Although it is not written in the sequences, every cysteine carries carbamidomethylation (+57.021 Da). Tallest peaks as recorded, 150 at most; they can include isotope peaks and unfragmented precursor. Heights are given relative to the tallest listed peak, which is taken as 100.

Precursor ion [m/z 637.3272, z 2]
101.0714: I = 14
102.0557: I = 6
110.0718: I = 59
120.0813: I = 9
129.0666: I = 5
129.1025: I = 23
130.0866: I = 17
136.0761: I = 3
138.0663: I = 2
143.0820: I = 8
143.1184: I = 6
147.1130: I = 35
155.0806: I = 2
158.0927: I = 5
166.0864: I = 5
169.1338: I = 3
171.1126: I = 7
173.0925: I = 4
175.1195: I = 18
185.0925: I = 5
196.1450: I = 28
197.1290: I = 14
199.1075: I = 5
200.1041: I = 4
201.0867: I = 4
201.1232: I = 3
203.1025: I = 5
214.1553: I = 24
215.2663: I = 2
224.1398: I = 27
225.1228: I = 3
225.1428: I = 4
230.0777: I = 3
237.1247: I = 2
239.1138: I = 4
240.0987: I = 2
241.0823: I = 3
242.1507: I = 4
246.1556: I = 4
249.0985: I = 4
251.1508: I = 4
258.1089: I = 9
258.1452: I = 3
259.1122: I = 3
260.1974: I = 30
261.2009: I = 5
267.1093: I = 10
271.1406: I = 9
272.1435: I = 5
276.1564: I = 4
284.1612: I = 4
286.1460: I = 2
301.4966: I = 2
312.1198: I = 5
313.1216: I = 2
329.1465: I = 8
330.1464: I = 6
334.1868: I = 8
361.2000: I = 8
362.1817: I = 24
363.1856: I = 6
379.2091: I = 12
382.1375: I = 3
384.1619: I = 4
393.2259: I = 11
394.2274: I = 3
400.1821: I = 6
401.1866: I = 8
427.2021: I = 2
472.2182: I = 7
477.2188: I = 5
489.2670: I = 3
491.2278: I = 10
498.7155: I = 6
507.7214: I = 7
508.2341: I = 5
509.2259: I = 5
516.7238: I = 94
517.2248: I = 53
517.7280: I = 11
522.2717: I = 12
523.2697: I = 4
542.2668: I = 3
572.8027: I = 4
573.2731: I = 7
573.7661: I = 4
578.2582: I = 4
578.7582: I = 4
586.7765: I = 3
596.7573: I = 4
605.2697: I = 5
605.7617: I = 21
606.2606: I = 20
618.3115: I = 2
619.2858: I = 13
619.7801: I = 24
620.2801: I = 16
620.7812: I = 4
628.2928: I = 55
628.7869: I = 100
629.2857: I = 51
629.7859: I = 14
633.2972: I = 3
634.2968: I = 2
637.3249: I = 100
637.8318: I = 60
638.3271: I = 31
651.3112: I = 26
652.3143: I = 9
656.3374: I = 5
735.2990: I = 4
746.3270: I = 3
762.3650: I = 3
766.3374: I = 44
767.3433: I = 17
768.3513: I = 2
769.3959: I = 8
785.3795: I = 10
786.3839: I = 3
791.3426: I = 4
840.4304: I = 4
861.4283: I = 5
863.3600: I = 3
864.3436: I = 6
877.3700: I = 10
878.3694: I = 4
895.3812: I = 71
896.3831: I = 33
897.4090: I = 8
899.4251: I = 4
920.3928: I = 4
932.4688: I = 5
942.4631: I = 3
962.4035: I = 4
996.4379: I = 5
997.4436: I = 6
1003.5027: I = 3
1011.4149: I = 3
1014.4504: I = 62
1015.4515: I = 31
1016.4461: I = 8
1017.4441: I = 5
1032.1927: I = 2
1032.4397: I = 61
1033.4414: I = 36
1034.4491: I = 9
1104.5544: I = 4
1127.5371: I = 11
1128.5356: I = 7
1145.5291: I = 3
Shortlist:
* EREQLENDLK	0.90
Elemental formula: C52H88N16O21
Precursor mass error: +6.9 ppm
Cleavages seen: 6 of 9
Protein: Programmed cell death 6-interacting protein (PDCD6IP, Q5ZJ70)
Order not shown by the fragments: R2-L5
Matched peaks: 101.07 (immonium Q); 102.06 (a_1); 129.10 (y_1-H2O); 130.09 (y_1-NH3); 147.11 (y_1); 260.20 (y_2); 261.20 (y_2 iso1); 489.27 (y_4); 572.80 (y_9²⁺); 618.31 (y_5); 637.32 (precursor²⁺); 637.83 (precursor²⁺ iso1); 656.34 (b_5); 785.38 (b_6); 786.38 (b_6 iso1); 899.43 (b_7); 996.44 (b_8-H2O); 997.44 (b_8-H2O iso1); 1014.45 (b_8); 1015.45 (b_8 iso1); 1016.45 (b_8 iso2); 1017.44 (b_8 iso3); 1127.54 (b_9); 1128.54 (b_9 iso1)
Probable second peptide in the scan: QLHEDEEFAR (2+), giving 175.12 (y_1); 242.15 (b_2); 246.16 (y_2); 379.21 (b_3); 393.23 (y_3); 522.27 (y_4); 651.31 (y_5); 766.34 (y_6); 895.38 (y_7); 1032.44 (y_8); 1145.53 (y_9)

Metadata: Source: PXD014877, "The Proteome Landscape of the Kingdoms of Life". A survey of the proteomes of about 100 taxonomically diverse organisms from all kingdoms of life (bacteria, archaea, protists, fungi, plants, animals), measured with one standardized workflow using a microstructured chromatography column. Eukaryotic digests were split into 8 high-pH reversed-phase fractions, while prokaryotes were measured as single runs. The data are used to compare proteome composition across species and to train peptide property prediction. Sample conditions: organism: Gallus gallus; fraction: high-pH fraction 7. Protease used: trypsin. The instrument in this experiment was Q Exactive; ions were fragmented by HCD.